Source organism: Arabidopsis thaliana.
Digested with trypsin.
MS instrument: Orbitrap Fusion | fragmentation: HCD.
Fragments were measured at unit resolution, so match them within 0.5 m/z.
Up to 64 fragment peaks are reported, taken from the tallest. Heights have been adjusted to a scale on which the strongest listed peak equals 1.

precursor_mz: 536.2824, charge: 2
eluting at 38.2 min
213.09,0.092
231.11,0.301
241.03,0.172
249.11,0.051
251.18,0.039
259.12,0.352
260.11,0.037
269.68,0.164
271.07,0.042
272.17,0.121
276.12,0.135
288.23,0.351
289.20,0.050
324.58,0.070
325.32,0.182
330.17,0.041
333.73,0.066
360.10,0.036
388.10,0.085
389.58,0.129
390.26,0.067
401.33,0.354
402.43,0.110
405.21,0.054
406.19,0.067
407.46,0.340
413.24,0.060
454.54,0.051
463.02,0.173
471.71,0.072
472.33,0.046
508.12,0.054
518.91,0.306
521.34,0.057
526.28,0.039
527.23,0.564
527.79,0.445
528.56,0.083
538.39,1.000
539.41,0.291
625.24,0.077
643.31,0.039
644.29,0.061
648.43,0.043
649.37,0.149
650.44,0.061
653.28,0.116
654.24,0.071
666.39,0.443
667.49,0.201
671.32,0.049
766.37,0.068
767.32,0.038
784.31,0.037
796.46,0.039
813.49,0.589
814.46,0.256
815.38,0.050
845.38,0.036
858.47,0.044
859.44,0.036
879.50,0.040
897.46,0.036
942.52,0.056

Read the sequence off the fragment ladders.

Precursor m/z 536.2824 at 2+ works out to 1070.550 Da neutral mass.

y ions, from the C-terminus, starting at water plus a proton (19.018):
y2 288.23: +269.21 = perhaps L/I + R (order unknown)
y3 401.33: +113.10 = L/I
y4 538.39: +137.06 = H
y5 666.39: +128.00 = K/Q
y6 813.49: +147.10 = F
y7 942.52: +129.03 = E
Whole peptide (MH+) minus the last y ion: 129.04 = E

In the b series, reading runs from the N-terminus and begins at a proton (1.007):
b2 259.12: +258.11 = possibly E + E
b3 406.19: +147.07 = F
b5 671.32: +265.13 = perhaps H + K/Q (order unknown)
b6 784.31: +112.99 = L/I
b7 897.46: +113.15 = L/I
MH+ - H2O - last b ion: 156.09 = R

Matched peptide: EEFQHILR. Calculated mass: 1070.551 Da. These steps cannot tell L from I or K from Q.

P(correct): 99%
Labelled peaks: a2 at 231.11; b2-H2O at 241.03; b2 at 259.12; y4²⁺ at 269.68; y2 at 288.23; y5²⁺ at 333.73; b3-H2O at 388.10; y3 at 401.33; y3 iso1 at 402.43; b3 at 406.19; y6²⁺ at 407.46; y7-H2O²⁺ at 463.02; y4-NH3 at 521.34; precursor-H2O²⁺ at 527.23; y4 at 538.39; y4 iso1 at 539.41; a5 at 643.31; y5-H2O at 648.43; y5-NH3 at 649.37; y5-NH3 iso1 at 650.44; b5-H2O at 653.28; y5 at 666.39; y5 iso1 at 667.49; b5 at 671.32; b6-H2O at 766.37; b6 at 784.31; y6-NH3 at 796.46; y6 at 813.49; y6 iso1 at 814.46; b7-H2O at 879.50; b7 at 897.46; y7 at 942.52